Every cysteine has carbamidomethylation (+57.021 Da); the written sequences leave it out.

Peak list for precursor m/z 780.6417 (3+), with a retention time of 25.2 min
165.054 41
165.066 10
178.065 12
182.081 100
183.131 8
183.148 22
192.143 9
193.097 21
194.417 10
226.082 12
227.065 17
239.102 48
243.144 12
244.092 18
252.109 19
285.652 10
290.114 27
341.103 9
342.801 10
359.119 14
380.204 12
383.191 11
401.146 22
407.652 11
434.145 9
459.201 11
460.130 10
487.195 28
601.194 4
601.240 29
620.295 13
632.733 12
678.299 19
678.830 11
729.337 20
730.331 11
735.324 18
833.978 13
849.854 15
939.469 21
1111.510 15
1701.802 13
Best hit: DAYHNKPIGDQDDNDCQDGY
Certainty: firm, 99%
Other candidates: none in contention
Modified residues: only the fixed ones
Elemental formula: C95H134N28O40S
Calculated monoisotopic mass: 2338.9033 Da
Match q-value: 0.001
Source protein: Dentin matrix acidic phosphoprotein 1 (Dmp1, P98193)
Residues: 470-489
Peptide ends: one end was not made by the enzyme
Order taken from the database: D1-H4, P7-I8, G9-D10, N14-D15, C16-D18
Fragment assignments: y_1+ (182.081) | y_2+ (239.102) | b_4+ (487.195) | b_5+ (601.240) | b_6+ (729.337) | b_8+ (939.469) | b_10+ (1111.510) | b_11++ (620.295) | b_13++ (735.324) | b_15++ (849.854) | a_4+ (459.201) | int NK (243.144) | int DQ (244.092) | int HN (252.109) | int DQD (359.119) | int HNK (380.204) | int PIGD (383.191) | int DDND (460.130)

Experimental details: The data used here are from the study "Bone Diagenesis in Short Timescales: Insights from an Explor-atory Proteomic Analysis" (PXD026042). Organism of origin: Rattus rattus. Sample conditions: material: limb bone; extract: acid-insoluble guanidine hydrochloride extract. Enzymatic digestion was performed using trypsin. Which instrument? Q Exactive HF.